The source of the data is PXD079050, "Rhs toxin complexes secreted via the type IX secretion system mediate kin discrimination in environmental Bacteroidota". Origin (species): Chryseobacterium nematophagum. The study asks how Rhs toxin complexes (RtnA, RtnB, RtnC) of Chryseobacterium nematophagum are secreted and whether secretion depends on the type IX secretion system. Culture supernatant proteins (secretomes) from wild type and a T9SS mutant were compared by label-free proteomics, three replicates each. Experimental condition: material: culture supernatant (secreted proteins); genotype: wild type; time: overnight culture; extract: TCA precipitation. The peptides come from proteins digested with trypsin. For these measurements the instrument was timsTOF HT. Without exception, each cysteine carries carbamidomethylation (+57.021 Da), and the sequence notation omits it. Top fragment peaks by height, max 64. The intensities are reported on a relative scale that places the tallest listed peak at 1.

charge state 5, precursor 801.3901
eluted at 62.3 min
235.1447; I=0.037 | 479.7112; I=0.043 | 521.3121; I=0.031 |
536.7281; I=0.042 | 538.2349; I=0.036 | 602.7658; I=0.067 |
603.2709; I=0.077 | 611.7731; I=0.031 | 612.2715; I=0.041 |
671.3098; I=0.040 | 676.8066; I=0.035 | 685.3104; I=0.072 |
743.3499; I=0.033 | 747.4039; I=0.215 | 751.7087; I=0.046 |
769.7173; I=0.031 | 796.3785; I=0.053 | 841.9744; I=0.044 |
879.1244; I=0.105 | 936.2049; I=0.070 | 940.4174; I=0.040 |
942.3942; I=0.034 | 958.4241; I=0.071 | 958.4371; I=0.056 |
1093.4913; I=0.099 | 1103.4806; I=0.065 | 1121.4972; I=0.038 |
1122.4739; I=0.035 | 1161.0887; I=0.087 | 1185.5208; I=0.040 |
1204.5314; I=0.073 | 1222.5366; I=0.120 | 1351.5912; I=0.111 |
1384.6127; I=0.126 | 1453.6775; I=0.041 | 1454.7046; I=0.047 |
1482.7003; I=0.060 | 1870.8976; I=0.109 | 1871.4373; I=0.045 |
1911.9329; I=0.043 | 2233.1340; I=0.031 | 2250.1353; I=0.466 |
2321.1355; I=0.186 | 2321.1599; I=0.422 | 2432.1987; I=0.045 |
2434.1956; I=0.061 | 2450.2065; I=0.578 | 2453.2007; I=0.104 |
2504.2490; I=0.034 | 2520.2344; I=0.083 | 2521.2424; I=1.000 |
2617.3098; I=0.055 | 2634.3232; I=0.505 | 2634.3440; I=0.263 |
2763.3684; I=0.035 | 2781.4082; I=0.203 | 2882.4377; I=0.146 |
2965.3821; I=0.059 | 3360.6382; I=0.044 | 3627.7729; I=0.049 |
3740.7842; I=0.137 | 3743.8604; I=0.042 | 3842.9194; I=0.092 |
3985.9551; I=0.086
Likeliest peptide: YVDLHNESYTFLAEAGEEHDRFEIVYKPELFNK (prob. 90%)
Molecular formula: C184H264N44O57
Mass error: +0.7 ppm
Bonds covered: 14 of 32
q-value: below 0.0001
Organism: Chryseobacterium nematophagum
Order not fixed by the main ion series: Y1-V2, D3-S8, G16-H19, R21-V25, Y26-K27, P28-E29, L30-K33
Assigned peaks: 235.1447 is a2, 479.7112 is b8^2, 521.3121 is y4, 538.2349 is int EHDR, 602.7658 is b10-18^2, 603.2709 is b10-17^2, 611.7731 is b10^2, 612.2715 is b10^2 13C, 676.8066 is b11-17^2, 685.3104 is b11^2, 747.4039 is y6, 841.9744 is y13^2, 940.4174 is b8-18, 958.4241 is b8, 1093.4913 is a9, 1103.4806 is b19^2, 1121.4972 is b9, 1161.0887 is y19^2, 1204.5314 is b10-18, 1222.5366 is b10, 1351.5912 is b11-18, 1454.7046 is a12, 1482.7003 is b12, 1870.8976 is y31^2, 1911.9329 is y32-17^2, 2233.1340 is y18-17, 2250.1353 is y18, 2321.1599 is y19, 2432.1987 is y20-18, 2450.2065 is y20, 2504.2490 is y21-17, 2521.2424 is y21, 2617.3098 is y22-17, 2634.3232 is y22, 2763.3684 is y23-18, 2781.4082 is y23, 2882.4377 is y24, 2965.3821 is b25, 3740.7842 is y31